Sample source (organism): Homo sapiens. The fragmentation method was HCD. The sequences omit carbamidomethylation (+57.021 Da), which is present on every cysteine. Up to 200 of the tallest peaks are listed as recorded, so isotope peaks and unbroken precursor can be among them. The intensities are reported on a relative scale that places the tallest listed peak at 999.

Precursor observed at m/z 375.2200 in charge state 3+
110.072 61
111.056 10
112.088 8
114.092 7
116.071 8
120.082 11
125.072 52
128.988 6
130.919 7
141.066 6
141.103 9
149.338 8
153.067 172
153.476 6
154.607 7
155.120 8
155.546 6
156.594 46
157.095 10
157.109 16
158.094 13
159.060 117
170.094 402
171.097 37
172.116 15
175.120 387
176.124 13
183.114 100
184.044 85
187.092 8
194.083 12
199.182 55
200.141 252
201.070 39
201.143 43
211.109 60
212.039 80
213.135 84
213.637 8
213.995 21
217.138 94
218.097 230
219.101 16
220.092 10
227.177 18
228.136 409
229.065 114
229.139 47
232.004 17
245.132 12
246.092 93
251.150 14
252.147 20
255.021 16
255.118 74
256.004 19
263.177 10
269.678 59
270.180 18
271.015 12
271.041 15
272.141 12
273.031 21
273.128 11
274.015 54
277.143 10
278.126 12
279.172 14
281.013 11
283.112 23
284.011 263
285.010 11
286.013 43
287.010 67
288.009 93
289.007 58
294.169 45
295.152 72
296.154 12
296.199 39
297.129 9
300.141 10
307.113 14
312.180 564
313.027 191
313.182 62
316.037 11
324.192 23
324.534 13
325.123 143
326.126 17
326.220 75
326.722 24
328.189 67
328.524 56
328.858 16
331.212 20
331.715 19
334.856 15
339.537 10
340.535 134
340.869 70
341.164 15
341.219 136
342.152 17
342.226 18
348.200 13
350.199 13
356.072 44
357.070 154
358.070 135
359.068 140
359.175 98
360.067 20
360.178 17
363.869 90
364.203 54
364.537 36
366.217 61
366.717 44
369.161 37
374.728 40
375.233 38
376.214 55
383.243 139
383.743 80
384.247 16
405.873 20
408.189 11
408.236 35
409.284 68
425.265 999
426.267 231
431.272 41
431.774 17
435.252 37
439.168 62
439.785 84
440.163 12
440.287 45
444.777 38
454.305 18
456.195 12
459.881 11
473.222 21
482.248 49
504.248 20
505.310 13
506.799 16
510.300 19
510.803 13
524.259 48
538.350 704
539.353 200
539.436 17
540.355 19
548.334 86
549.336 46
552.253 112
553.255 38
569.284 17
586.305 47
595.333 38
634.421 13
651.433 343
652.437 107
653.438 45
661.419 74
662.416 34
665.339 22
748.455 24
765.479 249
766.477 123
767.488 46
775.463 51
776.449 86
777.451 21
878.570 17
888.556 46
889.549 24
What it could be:
#1 NMLNLLIHR	99%
Elemental formula: C49H86N16O12S
Error: +4.4 ppm
Protein match: Pre-mRNA-processing-splicing factor 8 (PRPF8, Q6P2Q9)
Protein's organism: Homo sapiens
Measured neutral mass: 1122.638 Da
Order not shown by the fragments: none
Fragment annotation: 110.07 (Imm-H) | 112.09 (Imm-R-NH3) | 156.59 (y2^2) | 157.10 (y2^2 isotope) | 157.11 (y1-H2O) | 158.09 (y1-NH3) | 175.12 (y1) | 176.12 (y1 isotope) | 199.18 (internal LL-CO) | 200.14 (internal LN-CO) | 201.14 (internal LN-CO isotope) | 213.14 (y3^2) | 213.64 (y3^2 isotope) | 217.14 (internal ML-CO) | 218.10 (a2) | 219.10 (a2 isotope) | 227.18 (internal LL) | 228.14 (internal LN) | 229.07 (b2-NH3) | 229.14 (internal LN isotope) | 245.13 (internal ML) | 246.09 (b2) | 251.15 (internal IH) | 269.68 (y4^2) | 270.18 (y4^2 isotope) | 294.17 (y2-H2O) | 295.15 (y2-NH3) | 296.15 (y2-NH3 isotope) | 312.18 (y2) | 313.18 (y2 isotope) | 326.22 (y5^2) | 326.72 (y5^2 isotope) | 341.16 (b3-H2O) | 341.22 (internal LNL) | 342.15 (b3-NH3) | 342.23 (internal LNL isotope) | 359.18 (b3) | 360.18 (b3 isotope) | 383.24 (y6^2) | 383.74 (y6^2 isotope) | 384.25 (y6^2 2nd isotope) | 408.24 (y3-NH3) | 425.27 (y3) | 426.27 (y3 isotope) | 431.27 (y7-NH3^2) | 431.77 (y7-NH3^2 isotope) | 439.79 (y7^2) | 440.29 (y7^2 isotope) | 454.31 (internal LNLL) | 456.20 (b4-NH3) | 473.22 (b4) | 505.31 (y8^2) | 538.35 (y4) | 539.35 (y4 isotope) | 540.36 (y4 2nd isotope) | 569.28 (b5-NH3) | 586.31 (b5) | 651.43 (y5) | 652.44 (y5 isotope) | 653.44 (y5 2nd isotope) | 748.46 (y6-NH3) | 765.48 (y6) | 766.48 (y6 isotope) | 878.57 (y7)